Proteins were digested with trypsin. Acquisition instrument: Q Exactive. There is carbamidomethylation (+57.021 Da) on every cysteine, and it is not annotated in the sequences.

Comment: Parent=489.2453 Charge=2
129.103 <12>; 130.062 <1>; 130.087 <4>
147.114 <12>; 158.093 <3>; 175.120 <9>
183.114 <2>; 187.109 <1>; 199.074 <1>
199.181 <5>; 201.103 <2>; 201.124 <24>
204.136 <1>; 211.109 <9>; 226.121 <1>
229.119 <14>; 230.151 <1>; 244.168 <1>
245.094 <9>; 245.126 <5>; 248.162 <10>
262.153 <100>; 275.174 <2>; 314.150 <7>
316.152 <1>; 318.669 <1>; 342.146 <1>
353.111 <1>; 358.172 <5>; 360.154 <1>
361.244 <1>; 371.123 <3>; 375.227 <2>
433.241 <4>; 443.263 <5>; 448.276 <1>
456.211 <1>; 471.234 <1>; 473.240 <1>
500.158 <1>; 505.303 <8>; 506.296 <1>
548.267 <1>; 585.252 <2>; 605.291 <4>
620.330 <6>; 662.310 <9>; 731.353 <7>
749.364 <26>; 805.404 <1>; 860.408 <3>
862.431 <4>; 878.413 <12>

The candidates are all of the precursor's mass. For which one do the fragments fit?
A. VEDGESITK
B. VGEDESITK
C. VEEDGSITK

Pick C, VEEDGSITK. Ion types: b and y; matched: 7 for A, 5 for B and 9 for C.

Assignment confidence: 99%
Fragment matches: y1 (147.114) | y2 (248.162) | y3 (361.244) | y4 (448.276) | y5 (505.303) | y6 (620.330) | y7 (749.364) | y8 (878.413) | b2 (229.119) | y1-H2O (129.103) | y1-NH3 (130.087) | y2-H2O (230.151) | y7-H2O (731.353) | y8-H2O (860.408) | b2-H2O (211.109) | a2 (201.124)